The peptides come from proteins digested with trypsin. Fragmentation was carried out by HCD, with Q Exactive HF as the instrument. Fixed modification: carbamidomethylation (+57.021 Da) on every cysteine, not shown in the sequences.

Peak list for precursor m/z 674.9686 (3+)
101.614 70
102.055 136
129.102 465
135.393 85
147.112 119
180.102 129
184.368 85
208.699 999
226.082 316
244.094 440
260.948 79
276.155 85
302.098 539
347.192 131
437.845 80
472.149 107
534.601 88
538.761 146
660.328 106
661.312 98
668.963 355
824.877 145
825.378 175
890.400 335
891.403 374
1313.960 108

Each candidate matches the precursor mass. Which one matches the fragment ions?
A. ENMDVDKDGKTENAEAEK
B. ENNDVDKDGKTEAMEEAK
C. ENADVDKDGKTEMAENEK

Which one? A, ENMDVDKDGKTENAEAEK. Tally of matched b and y ions: 10 for A, 4 for B and 4 for C.

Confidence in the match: 0.99
Matched peaks: 102.055 (a1), 129.102 (y1-H2O), 147.112 (y1), 226.082 (b2-H2O), 244.094 (b2), 276.155 (y2), 347.192 (y3), 472.149 (b4-H2O), 538.761 (y10++), 660.328 (y12++), 661.312 (y6), 668.963 (precursor-H2O+++), 824.877 (y15++), 825.378 (y15++ 13C), 890.400 (y16++), 891.403 (y8)